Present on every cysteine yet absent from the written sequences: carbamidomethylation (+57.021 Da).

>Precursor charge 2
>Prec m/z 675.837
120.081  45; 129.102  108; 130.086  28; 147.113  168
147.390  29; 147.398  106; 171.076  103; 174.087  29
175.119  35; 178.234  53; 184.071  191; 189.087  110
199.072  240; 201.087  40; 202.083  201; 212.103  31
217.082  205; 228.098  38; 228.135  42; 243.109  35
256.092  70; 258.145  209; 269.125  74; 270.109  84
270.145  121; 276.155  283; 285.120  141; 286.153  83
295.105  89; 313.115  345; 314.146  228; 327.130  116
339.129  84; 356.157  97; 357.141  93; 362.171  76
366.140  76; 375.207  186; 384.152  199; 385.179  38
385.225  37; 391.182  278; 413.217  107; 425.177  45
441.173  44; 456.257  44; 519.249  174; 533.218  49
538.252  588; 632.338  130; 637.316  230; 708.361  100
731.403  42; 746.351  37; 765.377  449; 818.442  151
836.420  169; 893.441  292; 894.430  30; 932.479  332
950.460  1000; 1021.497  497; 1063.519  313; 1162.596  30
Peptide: STVMNSVLGTGER - 0.99
Elemental formula: C54H95N17O21S | Monoisotopic mass: 1349.6609 Da | Intensity explained: 17% | Cleavages seen: 8 of 12
Interpreted peaks: 171.076 = b_2-H2O, 175.119 = y_1, 189.087 = b_2, 270.145 = b_3-H2O, 286.153 = y_2-H2O, 519.249 = y_5, 632.338 = y_6, 731.403 = y_7, 818.442 = y_8, 932.479 = y_9, 1063.519 = y_10, 1162.596 = y_11

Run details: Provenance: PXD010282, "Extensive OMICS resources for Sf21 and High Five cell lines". The study's record names Spodoptera frugiperda and Trichoplusia ni. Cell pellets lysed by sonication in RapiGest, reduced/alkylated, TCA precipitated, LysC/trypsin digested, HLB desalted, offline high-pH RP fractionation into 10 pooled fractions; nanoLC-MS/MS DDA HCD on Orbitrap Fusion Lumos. Recorded for this sample: strain: High Five; material: cells; extract: tryptic peptides, high pH reversed-phase prefractionated; method: MaxQuant Andromeda peak list, HCD FTMS. Cleaved with trypsin. Multiply charged fragments may be listed at their singly charged m/z, since the data were charge-deconvoluted.